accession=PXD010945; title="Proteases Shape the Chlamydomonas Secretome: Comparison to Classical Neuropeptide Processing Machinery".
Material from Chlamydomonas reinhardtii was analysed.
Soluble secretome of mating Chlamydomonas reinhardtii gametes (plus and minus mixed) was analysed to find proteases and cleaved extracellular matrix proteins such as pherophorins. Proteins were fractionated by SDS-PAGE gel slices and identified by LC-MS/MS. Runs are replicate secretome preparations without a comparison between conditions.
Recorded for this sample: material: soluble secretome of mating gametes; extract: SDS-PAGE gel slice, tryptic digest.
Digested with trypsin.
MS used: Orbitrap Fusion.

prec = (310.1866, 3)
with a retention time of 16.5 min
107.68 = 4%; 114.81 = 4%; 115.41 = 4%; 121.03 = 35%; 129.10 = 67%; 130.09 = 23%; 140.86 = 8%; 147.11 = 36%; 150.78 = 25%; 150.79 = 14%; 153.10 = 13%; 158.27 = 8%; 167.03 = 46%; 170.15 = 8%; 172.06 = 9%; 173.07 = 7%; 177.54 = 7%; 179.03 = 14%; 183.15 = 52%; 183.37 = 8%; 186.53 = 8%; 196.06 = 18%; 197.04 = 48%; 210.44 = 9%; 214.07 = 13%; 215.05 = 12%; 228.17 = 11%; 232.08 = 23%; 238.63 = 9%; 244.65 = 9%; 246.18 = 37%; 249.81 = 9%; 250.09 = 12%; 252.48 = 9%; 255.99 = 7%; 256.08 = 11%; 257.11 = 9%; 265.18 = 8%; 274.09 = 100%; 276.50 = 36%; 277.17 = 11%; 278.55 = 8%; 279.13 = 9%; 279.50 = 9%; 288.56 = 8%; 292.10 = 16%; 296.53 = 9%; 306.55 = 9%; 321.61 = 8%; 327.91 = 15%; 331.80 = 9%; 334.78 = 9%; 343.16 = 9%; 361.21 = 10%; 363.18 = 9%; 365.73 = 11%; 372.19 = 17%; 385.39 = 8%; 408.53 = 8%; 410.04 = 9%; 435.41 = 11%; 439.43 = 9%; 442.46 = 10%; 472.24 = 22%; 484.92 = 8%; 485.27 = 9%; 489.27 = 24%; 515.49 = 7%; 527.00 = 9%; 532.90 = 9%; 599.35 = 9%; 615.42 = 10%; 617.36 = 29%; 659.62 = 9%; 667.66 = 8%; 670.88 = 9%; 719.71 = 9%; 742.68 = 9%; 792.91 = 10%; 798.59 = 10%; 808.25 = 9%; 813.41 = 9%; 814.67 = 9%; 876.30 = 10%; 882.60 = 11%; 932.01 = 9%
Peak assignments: y1 147.11; y2 246.18; y3 361.21; y4 489.27; y5 617.36; y6++ 365.73; y7+++ 276.50; y1-H2O 129.10; y1-NH3 130.09; y2-H2O 228.17; y4-NH3 472.24; y5-H2O 599.35
Candidate sequences:
#1 TPIKQDVK: 99%
Mods: none | Formula: C41H73N11O13 | Theoretical neutral mass: 927.5389 Da | Mass error: -1.0 ppm | Share of listed intensity explained: 25% | Bond coverage: 7 of 7 | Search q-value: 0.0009 | Protein match: Soluble inorganic pyrophosphatase 1, chloroplastic (ppa1, Q93Y52) | Protein positions: 108-115 | Order not shown by the fragments: none